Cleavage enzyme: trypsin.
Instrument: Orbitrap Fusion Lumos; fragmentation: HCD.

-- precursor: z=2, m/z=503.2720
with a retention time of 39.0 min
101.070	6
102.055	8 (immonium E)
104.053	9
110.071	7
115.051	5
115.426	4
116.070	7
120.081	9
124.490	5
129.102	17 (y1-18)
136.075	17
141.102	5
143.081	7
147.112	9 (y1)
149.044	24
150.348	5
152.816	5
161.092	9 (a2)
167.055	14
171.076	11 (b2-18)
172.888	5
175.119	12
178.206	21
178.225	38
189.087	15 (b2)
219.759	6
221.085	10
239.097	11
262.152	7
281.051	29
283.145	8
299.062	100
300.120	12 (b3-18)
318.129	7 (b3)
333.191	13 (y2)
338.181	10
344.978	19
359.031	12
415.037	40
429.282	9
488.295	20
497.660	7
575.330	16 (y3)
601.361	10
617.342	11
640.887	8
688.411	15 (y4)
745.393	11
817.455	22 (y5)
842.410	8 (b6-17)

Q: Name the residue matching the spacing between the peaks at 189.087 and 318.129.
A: The observed gap, 129.042, agrees with the residue mass of glutamate (E), 129.043.

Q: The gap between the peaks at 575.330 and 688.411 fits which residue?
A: Peak-to-peak difference 113.081; matches leucine or isoleucine (L/I), residue mass 113.084.

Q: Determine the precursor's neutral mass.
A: Using (m/z − 1.00728) × 2, the mass is 1004.529 Da.

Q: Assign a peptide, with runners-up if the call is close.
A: STEIK[GG]WK, 0.98

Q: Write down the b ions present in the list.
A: b2 and b3.